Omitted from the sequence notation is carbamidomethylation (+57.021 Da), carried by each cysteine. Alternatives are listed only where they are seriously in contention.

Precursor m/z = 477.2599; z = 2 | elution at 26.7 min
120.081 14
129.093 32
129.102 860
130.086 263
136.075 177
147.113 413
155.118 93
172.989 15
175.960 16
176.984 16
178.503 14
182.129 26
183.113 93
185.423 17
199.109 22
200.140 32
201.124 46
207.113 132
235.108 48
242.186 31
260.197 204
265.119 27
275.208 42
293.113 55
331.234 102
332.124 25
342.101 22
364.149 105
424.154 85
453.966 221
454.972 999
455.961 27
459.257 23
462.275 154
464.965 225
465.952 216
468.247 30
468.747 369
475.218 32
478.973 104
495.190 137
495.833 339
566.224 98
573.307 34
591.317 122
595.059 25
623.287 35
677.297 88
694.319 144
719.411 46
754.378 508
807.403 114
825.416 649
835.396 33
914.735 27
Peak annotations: 129.102 y1-H2O, 130.086 y1-NH3, 136.075 immonium Y, 147.113 y1, 182.129 b2-H2O, 183.113 b2-NH3, 200.140 b2, 207.113 internal-AY-CO, 235.108 internal-AY, 242.186 y2-H2O, 260.197 y2, 265.119 internal-YE-CO, 293.113 internal-YE, 331.234 y3, 332.124 internal-EMA, 364.149 internal-AYE, 424.154 internal-YEM, 462.275 y4, 468.747 precursor-NH3^2, 475.218 b4-NH3, 495.190 internal-AYEM, 573.307 y5-H2O, 591.317 y5, 623.287 b5, 677.297 b6-NH3, 694.319 b6, 754.378 y6, 807.403 b7, 825.416 y7
Leading candidate: KAYEMALK
Posterior probability: 0.99
PTMs: none
Formula: C43H72N10O12S
Theoretical neutral mass: 952.5052 Da
Matched intensity: 65%
Protein match: Glycolipid transfer protein (GLTP, Q9NZD2)
Organism: Homo sapiens
Measured neutral mass: 952.505 Da

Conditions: Biological source: Homo sapiens. Which fragmentation method? HCD.